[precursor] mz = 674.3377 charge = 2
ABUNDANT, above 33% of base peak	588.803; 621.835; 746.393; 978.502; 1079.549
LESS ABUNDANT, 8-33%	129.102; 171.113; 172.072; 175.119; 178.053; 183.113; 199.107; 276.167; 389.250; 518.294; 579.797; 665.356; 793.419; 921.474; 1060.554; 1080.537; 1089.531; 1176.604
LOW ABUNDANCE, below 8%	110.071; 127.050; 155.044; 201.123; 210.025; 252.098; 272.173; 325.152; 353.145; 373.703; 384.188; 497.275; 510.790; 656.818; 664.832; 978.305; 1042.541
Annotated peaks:
- 155.04: b2-NH3
- 171.11: internal-PT-CO
- 172.07: b2
- 175.12: y1
- 199.11: internal-PT
- 252.10: b3-NH3
- 276.17: y2
- 353.15: b4-NH3
- 384.19: internal-PTGQ
- 389.25: y3
- 518.29: y4
- 579.80: y10-H2O(2+)
- 588.80: y10(2+)
- 665.36: y5
- 793.42: y6
- 921.47: y7
- 978.50: y8
- 1079.55: y9
- 1176.60: y10
Suggested sequence: GNPTGQQFEITR [very high, 99%]
Modified residues: none | Calculated mass: 1346.6579 Da | Share of listed intensity explained: 68% | Bonds covered: 10 of 11 | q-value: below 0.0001 | Protein's organism: Amycolatopsis mediterranei | Order taken from the database: G1-N2

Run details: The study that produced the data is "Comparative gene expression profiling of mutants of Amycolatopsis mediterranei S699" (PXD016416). Organism: Amycolatopsis mediterranei S699. The sample: material: cells. The protease used was trypsin. Instrument | Q Exactive.